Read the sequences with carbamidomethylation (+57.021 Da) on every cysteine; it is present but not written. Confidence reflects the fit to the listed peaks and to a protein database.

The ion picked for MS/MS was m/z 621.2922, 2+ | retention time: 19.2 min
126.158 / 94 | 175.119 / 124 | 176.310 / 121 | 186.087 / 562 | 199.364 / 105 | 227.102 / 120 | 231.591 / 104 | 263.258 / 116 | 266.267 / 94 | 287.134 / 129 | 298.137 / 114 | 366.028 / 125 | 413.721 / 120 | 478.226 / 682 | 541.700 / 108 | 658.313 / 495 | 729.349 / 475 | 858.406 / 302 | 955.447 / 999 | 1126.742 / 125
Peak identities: 175.12: y1; 658.31: y6; 729.35: y7; 858.41: y8; 955.45: y9; 478.23: y9^2; 186.09: b2; 287.13: b3; 227.10: PE internal; 298.14: PEA internal
Suggested sequence: GQTPEAPEEGAR, probability 0.99
Mods: none; Share of listed intensity explained: 78%; Backbone bonds with an ion: 6 of 11; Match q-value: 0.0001; Residues whose order the peaks leave open: G1-Q2, P7-A11

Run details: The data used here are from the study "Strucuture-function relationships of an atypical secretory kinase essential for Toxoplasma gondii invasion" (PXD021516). Organism of origin: Toxoplasma gondii GT1. Proteins were digested with trypsin. The instrument was Q Exactive Plus.